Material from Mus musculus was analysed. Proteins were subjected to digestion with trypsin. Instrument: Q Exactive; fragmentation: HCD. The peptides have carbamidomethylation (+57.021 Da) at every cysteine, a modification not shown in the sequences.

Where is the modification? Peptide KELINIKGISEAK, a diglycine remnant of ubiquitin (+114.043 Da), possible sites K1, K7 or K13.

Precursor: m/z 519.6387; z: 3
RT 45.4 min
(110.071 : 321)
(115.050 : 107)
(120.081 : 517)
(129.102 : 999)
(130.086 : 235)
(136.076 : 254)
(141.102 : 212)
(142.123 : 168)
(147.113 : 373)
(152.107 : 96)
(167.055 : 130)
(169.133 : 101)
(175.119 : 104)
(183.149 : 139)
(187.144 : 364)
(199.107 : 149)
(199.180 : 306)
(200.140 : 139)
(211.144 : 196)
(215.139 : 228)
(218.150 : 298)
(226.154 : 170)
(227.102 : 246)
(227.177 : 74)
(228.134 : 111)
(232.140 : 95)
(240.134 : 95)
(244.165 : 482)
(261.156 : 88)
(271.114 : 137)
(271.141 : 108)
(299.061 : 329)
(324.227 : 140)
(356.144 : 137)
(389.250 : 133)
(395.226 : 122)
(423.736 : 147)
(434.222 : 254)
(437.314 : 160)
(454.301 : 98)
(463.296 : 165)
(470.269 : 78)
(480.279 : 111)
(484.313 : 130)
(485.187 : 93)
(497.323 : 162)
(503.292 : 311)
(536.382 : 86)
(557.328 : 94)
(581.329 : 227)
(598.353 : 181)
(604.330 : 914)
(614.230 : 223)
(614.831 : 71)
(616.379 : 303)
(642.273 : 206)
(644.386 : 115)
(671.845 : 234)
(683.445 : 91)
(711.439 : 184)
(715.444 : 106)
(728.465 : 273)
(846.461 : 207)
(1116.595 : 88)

The modified site is K7, giving KELINIK(gg)GISEAK. Fits K7, not K1: y7(2+) at 423.736, b6 at 711.439 and y7 at 846.461. Looking at y1 at 147.113, y2 at 218.150 and y6 at 604.330, the match is with K7, not with K13.

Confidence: 0.99
Labelled peaks:
- 147.113: y1
- 218.150: y2
- 434.222: y4
- 604.330: y6
- 846.461: y7
- 423.736: y7(2+)
- 480.279: y8(2+)
- 484.313: b4
- 598.353: b5
- 711.439: b6
- 129.102: y1-H2O
- 130.086: y1-NH3
- 200.140: y2-H2O
- 240.134: b2-H2O
- 581.329: b5-NH3
- 683.445: a6
- 454.301: internal-LINI
- 470.269: internal-NIK(gg)